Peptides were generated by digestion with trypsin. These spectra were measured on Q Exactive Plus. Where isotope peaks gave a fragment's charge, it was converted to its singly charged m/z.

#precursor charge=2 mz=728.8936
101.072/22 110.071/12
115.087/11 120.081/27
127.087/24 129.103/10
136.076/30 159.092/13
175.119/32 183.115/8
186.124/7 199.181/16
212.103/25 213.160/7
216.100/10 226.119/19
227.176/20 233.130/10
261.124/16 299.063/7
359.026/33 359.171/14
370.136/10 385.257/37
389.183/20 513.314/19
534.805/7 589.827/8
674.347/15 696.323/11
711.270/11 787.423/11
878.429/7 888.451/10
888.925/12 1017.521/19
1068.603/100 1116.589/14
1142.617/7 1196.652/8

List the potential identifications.
YPQPALLSSDPLR
Match confidence: 0.99
Close rivals: n/a

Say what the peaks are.
175.119 y1+
385.257 y3+
674.347 y6+
787.423 y7+
1068.603 y10+
534.805 y10++
1196.652 y11+
261.124 b2+
389.183 b3+
589.827 y11-H2O++
233.130 a2+
199.181 internal LL-CO
226.119 internal PQ
227.176 internal LL
101.072 imm Q
136.076 imm Y

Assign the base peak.
You are looking at y10+ at m/z 1068.603, which corresponds to the last 10 residues (PALLSSDPLR), charge 1+.

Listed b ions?
b2 and b3.

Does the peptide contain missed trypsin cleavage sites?
Zero missed sites.

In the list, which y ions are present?
y1, y3, y6, y7, y10 and y11.